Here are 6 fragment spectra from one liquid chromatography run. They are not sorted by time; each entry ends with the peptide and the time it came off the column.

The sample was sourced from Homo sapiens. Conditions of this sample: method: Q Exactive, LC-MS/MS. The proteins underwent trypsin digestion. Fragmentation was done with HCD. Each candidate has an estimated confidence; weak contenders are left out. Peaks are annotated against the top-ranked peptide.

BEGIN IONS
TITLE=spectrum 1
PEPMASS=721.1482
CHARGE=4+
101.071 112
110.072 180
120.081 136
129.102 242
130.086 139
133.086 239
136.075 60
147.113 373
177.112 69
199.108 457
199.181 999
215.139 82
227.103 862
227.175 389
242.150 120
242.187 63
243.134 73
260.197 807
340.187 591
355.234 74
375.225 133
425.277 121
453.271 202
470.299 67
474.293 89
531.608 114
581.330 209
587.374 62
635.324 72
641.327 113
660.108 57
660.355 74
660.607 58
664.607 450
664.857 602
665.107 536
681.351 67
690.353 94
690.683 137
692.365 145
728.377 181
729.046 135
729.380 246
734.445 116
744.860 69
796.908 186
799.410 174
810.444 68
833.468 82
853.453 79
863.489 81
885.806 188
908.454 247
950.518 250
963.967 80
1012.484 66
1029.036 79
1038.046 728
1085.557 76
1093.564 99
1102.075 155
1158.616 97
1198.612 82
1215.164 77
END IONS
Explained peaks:
199.181: a2
227.103: internal PE
260.197: y2
1038.046: y17++
664.857: y22++++ isotope
340.187: internal LPE
665.107: y22++++ 2nd isotope
199.108: internal PE-CO
664.607: y22++++
227.175: b2
147.113: y1
950.518: y8
129.102: y1-H2O
581.330: internal PELLQ
453.271: b4
885.806: y22+++
110.072: Imm-H
1102.075: y18++
692.365: y17+++
130.086: y1-NH3
120.081: Imm-F
375.225: y3
425.277: a4
242.150: internal LQ
734.445: y6
101.071: Imm-Q
1093.564: y18-NH3++
1158.616: y19++
474.293: y4
215.139: internal EL-CO
863.489: y7
853.453: y21+++
1029.036: y17-H2O++
1215.164: y20++
355.234: internal LLQ
243.134: internal EL
810.444: y20+++
242.187: y2-H2O
587.374: y5
136.075: Imm-Y
Leading candidate: LLPELLQPYTERVEHLSEFLVDIK
Probability: 99%
Competing matches: n/a
RT (min): 209.7

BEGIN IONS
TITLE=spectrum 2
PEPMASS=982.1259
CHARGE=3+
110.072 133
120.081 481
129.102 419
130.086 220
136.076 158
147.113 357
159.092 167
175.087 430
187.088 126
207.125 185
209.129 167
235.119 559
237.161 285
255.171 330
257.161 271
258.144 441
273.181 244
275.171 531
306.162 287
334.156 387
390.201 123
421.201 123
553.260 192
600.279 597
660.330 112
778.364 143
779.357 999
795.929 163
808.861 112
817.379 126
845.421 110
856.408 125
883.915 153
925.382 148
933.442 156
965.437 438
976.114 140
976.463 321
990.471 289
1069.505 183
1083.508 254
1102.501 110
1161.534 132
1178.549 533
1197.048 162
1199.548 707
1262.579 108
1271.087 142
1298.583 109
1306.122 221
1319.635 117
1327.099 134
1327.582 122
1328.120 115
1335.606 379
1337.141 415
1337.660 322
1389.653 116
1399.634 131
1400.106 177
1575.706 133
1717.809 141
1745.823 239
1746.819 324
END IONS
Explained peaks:
779.357: y6
1199.548: y9
600.279: y9++
235.119: internal PH
1178.549: b10
275.171: y2
120.081: Imm-F
258.144: y2-NH3
965.437: y7
129.102: y1-H2O
334.156: b2
1335.606: b23++
147.113: y1
1746.819: b16 isotope
976.463: precursor-NH3+++
990.471: b18++
306.162: a2
257.161: y2-H2O
1083.508: b19++
1745.823: b16
1306.122: y23++
130.086: y1-NH3
553.260: y4
207.125: internal PH-CO
159.092: Imm-W
136.076: Imm-Y
883.915: y15++
778.364: y13++
976.114: precursor-H2O+++
1327.099: b23-NH3++
110.072: Imm-H
1575.706: b14
1161.534: b10-NH3
1399.634: b24++
187.088: y3-NH3++
390.201: y3
421.201: internal PHW
1389.653: b12
1102.501: y8
Leading candidate: FWANFARNGNPNGEGLPHWPEYN(deam)QK
Probability: 99%
Competing matches: n/a
RT (min): 156.8

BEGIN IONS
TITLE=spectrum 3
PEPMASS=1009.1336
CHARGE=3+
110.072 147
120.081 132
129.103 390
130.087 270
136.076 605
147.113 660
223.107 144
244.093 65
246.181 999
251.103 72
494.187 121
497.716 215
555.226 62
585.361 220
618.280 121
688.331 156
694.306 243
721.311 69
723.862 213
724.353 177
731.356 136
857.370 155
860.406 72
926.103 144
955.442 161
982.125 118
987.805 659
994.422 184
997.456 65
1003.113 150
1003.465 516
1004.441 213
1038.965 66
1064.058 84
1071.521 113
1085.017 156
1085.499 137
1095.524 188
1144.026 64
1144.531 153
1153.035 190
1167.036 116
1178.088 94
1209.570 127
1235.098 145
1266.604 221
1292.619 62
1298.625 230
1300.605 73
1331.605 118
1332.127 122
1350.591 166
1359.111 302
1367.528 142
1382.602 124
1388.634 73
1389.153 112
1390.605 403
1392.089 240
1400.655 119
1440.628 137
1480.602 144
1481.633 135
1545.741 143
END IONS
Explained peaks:
246.181: y2
147.113: y1
136.076: Imm-Y
1003.465: y17++
1390.605: b24++
129.103: y1-H2O
130.087: y1-NH3
694.306: y6
1266.604: y22++
497.716: y8++
723.862: b13++
1153.035: y20++
1095.524: y19++
994.422: y8
688.331: b12++
1085.017: b19++
857.370: y7
1144.531: y20-NH3++
1003.113: precursor-H2O+++
110.072: Imm-H
1480.602: y12
223.107: a2
1545.741: b14
1367.528: y11
1209.570: y21++
494.187: b4
251.103: b2
721.311: b6
244.093: internal NE
1144.026: y20-H2O++
555.226: y9++
Leading candidate: YSNENLDLARAQAVLEEDHYGM(ox)EDVK
Probability: 99%
Competing matches: n/a
RT (min): 147.0

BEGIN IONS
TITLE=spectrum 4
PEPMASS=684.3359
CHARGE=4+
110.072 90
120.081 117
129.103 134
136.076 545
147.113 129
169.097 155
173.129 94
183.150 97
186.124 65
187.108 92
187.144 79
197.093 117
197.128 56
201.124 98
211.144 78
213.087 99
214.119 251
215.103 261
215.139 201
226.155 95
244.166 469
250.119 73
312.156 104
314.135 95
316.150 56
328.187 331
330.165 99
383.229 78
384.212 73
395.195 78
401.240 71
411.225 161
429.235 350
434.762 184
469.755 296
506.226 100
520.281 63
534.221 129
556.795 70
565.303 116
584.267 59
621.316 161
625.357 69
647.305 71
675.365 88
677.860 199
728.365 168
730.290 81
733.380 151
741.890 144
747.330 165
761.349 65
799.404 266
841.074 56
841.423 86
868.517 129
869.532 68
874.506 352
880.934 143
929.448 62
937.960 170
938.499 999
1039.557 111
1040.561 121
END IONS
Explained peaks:
136.076: Imm-Y
244.166: y2
799.404: y13++
214.119: b2
677.860: y11++
434.762: y7++
937.960: y15++
747.330: b7
621.316: y10++
733.380: y12-NH3++
741.890: y12++
880.934: y14++
129.103: y1-H2O
868.517: y7
534.221: internal PDTGY
147.113: y1
197.093: b2-NH3
120.081: Imm-F
506.226: internal INYD
314.135: internal PDT
226.155: y2-H2O
110.072: Imm-H
647.305: internal PDTGYI
556.795: y9++
186.124: a2
929.448: y15-NH3++
584.267: b6
841.074: y21+++
Leading candidate: VNPDTGYINYDQLEEN(deam)ARLFHPK
Probability: 99%
Competing matches: n/a
RT (min): 151.4

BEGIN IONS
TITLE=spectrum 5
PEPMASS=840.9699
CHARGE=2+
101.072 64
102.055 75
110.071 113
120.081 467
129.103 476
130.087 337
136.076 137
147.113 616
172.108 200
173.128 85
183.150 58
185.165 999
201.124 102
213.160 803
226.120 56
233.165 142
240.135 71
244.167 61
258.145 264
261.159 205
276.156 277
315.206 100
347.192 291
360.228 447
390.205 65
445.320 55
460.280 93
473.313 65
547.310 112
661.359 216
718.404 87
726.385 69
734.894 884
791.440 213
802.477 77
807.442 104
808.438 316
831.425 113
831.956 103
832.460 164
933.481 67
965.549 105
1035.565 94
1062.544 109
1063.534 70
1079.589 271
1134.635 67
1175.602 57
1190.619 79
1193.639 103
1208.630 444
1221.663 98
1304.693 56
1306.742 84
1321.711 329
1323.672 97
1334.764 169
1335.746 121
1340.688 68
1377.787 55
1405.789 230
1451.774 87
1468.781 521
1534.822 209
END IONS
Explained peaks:
185.165: a2
734.894: y12++
213.160: b2
147.113: y1
1468.781: y12
129.103: y1-H2O
120.081: Imm-F
360.228: b3
1208.630: y10
130.087: y1-NH3
1321.711: y11
347.192: y3
276.156: y2
1079.589: y9
258.145: y2-H2O
1405.789: b12
661.359: y11++
791.440: y13++
1534.822: b13
261.159: internal IF
832.460: precursor-NH3++
233.165: internal IF-CO
136.076: Imm-Y
547.310: y5
965.549: y8
201.124: internal SL
1221.663: b10
1035.565: b8
460.280: y4
173.128: internal SL-CO
1190.619: y10-H2O
802.477: y7
102.055: Imm-E
726.385: y12-NH3++
1134.635: b9
473.313: b4
390.205: internal FLE
1304.693: y11-NH3
445.320: a4
1377.787: a12
Leading candidate: VIFLENYRVSLAEK
Probability: 99%
Competing matches: n/a
RT (min): 149.9

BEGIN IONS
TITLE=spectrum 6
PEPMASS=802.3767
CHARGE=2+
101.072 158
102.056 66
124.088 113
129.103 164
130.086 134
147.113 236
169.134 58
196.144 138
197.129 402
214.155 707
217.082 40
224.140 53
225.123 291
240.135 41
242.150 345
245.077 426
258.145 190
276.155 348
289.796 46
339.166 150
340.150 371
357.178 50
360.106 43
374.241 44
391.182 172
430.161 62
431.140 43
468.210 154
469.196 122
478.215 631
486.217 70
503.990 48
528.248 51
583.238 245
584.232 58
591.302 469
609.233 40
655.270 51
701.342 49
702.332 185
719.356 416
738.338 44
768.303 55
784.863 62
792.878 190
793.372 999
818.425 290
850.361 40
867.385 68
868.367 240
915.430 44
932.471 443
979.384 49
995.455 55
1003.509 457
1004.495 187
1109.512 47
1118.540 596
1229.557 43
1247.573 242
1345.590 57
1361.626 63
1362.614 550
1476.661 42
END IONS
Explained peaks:
793.372: precursor-H2O++
214.155: a2
478.215: y4
1118.540: y10
1362.614: y12
591.302: y5
1003.509: y9
932.471: y8
245.077: internal DE
719.356: y6
340.150: b3-NH3
276.155: y2
242.150: b2
225.123: b2-NH3
818.425: y7
583.238: b5-H2O
1247.573: y11
868.367: b8-NH3
147.113: y1
258.145: y2-H2O
702.332: y6-NH3
391.182: y3
129.103: y1-H2O
101.072: a1
468.210: b4-H2O
339.166: b3-H2O
130.086: y1-NH3
469.196: b4-NH3
486.217: b4
867.385: b8-H2O
102.056: Imm-E
1345.590: y12-NH3
995.455: b9-H2O
224.140: b2-H2O
357.178: b3
701.342: y6-H2O
1109.512: b10-NH3
738.338: y13++
915.430: y8-NH3
1229.557: y11-H2O
360.106: internal DEN(deam)
431.140: internal DEN(deam)A
217.082: internal DE-CO
Leading candidate: QLDEN(deam)ANVQLSDEK
Probability: 99%
Competing matches: n/a
RT (min): 79.4